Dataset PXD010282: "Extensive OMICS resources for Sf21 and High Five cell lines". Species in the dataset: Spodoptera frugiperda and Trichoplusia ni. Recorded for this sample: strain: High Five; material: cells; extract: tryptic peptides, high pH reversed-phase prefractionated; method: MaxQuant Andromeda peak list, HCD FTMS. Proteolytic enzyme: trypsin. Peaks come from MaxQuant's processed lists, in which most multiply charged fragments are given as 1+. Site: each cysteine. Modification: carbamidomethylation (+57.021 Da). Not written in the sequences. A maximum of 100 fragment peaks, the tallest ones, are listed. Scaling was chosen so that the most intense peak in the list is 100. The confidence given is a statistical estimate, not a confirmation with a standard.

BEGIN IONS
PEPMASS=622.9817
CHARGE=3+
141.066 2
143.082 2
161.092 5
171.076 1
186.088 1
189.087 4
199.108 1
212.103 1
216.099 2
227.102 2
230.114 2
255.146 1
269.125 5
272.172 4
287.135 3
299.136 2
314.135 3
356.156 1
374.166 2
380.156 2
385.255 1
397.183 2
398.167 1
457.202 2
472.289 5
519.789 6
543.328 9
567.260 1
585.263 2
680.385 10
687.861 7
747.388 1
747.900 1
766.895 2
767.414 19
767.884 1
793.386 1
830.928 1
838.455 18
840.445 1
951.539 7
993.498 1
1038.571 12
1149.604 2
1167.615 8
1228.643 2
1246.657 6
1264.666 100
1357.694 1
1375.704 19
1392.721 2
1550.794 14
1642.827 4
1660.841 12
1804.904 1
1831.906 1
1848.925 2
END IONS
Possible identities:
- TSQGTQPESLASHASLPR: 99%
Molecular formula: C77H127N25O29; Error: +0.1 ppm; Share of listed intensity explained: 92%; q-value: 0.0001; Source protein: Transformer-2 protein homolog beta isoform X1 (LOC113491942, A0A7E5V9M5); Species: Trichoplusia ni; Order not fixed by the main ion series: T1-S2, P17-R18
Identified fragments: 161.09 a2 | 171.08 b2-18 | 186.09 internal QG | 189.09 b2 | 199.11 internal PE-28 | 212.10 internal TQ-18 | 216.10 internal SQ | 227.10 internal PE | 230.11 internal TQ | 255.15 y2-17 | 269.13 internal QGT-18 | 272.17 y2 | 287.14 internal QGT | 299.14 b3-18 | 314.14 internal PES | 356.16 b4-18 | 374.17 b4 | 385.26 y3 | 457.20 b5-18 | 472.29 y4 | 519.79 y10^2+ | 543.33 y5 | 585.26 b6-18 | 680.39 y6 | 687.86 y13-18^2+ | 747.39 y14^2+ | 766.90 y15-18^2+ | 767.41 y7 | 830.93 y16-18^2+ | 838.46 y8 | 951.54 y9 | 1038.57 y10 | 1149.60 y11-18 | 1167.62 y11 | 1246.66 y12-18 | 1264.67 y12 | 1375.70 y13-17 | 1392.72 y13 | 1550.79 y15 | 1660.84 y16-18